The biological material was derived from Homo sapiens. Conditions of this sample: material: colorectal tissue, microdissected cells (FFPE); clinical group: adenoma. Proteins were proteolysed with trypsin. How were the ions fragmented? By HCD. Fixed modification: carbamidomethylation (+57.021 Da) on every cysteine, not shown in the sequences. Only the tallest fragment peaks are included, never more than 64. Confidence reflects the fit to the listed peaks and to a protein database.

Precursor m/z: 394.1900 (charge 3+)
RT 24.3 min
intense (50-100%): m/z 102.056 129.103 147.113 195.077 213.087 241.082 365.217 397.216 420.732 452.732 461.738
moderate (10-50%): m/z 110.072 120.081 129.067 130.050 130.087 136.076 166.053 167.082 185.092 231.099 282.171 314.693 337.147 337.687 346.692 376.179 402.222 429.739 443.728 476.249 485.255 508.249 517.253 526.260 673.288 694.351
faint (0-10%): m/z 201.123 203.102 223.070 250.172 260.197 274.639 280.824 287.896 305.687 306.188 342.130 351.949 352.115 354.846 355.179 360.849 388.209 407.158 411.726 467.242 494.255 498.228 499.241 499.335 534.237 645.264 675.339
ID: EEETERM[+15.9949]LK
Match probability: 99%
Not ruled out: none found
Formula: C47H81N13O20S
Calculated mass: 1179.5442 Da
Precursor mass error: +3.4 ppm
Intensity explained: 55%
Backbone bonds with an ion: 7 of 8
Protein's organism: Homo sapiens
Order not shown by the fragments: R6-M7
Fragment ions:
m/z 397.216: y6^2
m/z 461.738: y7^2
m/z 129.103: y1-18
m/z 452.732: y7-18^2
m/z 241.082: b2-18
m/z 102.056: a1
m/z 365.217: y6-64^2
m/z 147.113: y1
m/z 429.739: y7-64^2
m/z 130.087: y1-17
m/z 517.253: y8-18^2
m/z 346.692: y5^2
m/z 314.693: y5-64^2
m/z 282.171: y4^2
m/z 526.260: y8^2
m/z 231.099: a2
m/z 337.687: y5-18^2
m/z 260.197: y2
m/z 388.209: y6-18^2
m/z 250.172: y4-64^2
m/z 499.335: y4-64
m/z 534.237: internal TERM[+15.9949]